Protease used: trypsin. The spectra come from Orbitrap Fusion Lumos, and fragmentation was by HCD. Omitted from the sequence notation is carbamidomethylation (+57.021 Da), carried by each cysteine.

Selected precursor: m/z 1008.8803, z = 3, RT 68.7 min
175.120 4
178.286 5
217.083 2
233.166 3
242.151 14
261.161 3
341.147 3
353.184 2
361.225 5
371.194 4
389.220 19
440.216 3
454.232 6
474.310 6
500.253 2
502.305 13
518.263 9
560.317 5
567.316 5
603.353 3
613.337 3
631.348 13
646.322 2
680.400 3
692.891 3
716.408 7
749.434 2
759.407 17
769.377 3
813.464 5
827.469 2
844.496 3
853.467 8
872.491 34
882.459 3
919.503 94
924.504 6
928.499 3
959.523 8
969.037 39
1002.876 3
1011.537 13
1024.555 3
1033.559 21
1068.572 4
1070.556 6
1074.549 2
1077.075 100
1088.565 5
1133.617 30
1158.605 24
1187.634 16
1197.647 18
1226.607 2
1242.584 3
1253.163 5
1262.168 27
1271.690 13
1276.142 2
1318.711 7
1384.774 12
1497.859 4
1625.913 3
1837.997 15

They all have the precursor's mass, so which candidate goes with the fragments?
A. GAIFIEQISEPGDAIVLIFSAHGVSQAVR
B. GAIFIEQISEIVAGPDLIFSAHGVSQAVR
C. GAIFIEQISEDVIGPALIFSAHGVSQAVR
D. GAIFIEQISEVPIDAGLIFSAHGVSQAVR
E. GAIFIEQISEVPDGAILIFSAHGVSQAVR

E.

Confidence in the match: firm, 99%
Assignments:
175.120	y1+
560.317	y5+
716.408	y7+
853.467	y8+
924.504	y9+
1011.537	y10+
1158.605	y11+
1271.690	y12+
1384.774	y13+
692.891	y13++
1497.859	y14+
749.434	y14++
1625.913	y16+
813.464	y16++
1837.997	y18+
919.503	y18++
969.037	y19++
1033.559	y20++
1077.075	y21++
1133.617	y22++
1197.647	y23++
1262.168	y24++
1318.711	y25++
928.499	y26+++
242.151	b3+
389.220	b4+
502.305	b5+
631.348	b6+
759.407	b7+
872.491	b8+
959.523	b9+
1088.565	b10+
1187.634	b11+
1024.555	y20-H2O++
1068.572	y21-NH3++
1253.163	y24-H2O++
613.337	b6-H2O+
1070.556	b10-H2O+
361.225	a4+
474.310	a5+
603.353	a6+
844.496	a8+
1002.876	parent-H2O+++
217.083	SE internal
233.166	IF-CO internal
261.161	IF internal
341.147	PDGA internal
353.184	IEQ-H2O internal
371.194	IEQ internal
454.232	PDGAI internal
518.263	FIEQ internal
567.316	PDGAIL internal